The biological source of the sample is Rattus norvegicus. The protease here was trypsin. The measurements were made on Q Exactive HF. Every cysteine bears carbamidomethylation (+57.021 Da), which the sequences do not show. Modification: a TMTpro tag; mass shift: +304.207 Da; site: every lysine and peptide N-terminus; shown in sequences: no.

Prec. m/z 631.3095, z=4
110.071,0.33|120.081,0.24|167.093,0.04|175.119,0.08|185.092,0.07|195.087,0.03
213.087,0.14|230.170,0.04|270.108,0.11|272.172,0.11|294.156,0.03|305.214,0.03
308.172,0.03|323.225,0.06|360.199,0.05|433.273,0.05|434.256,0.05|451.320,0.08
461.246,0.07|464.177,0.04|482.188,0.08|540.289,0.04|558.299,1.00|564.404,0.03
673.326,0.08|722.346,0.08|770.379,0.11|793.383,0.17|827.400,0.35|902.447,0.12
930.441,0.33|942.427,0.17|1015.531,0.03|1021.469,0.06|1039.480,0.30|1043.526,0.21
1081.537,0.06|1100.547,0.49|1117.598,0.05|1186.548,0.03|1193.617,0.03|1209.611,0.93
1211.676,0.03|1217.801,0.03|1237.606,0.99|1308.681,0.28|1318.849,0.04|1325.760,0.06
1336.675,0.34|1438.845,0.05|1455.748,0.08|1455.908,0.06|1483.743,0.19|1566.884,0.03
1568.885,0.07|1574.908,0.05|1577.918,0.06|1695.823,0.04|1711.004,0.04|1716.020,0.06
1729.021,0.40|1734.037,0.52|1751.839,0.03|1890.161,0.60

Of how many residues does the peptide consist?
Its length is 20 residues.

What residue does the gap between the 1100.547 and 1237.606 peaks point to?
The step is 137.059; histidine (H) has residue mass 137.059 and matches it.

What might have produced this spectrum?
QCEAHLGHVFPDGPDPTGQR - secure

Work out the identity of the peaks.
{"110.071": "imm H", "120.081": "imm F", "167.093": "int(GH-CO)", "175.119": "y1", "185.092": "int(PD-CO)", "195.087": "int(GH)", "213.087": "int(PD)", "270.108": "int(PDG)", "294.156": "int(GHV)", "305.214": "tag ion", "308.172": "int(HLG)", "360.199": "y3", "433.273": "b1", "461.246": "y4", "482.188": "int(PDGPD)", "540.289": "y5-H2O", "558.299": "y5", "673.326": "y6", "722.346": "b3", "770.379": "y7", "793.383": "b4", "827.400": "y8", "902.447": "a5", "930.441": "b5", "942.427": "y9", "1015.531": "a6", "1021.469": "y10-H2O", "1039.480": "y10", "1043.526": "b6", "1100.547": "b7", "1186.548": "y11", "1209.611": "a8", "1237.606": "b8", "1308.681": "a9", "1336.675": "b9", "1455.748": "a10", "1483.743": "b10", "1695.823": "b12"}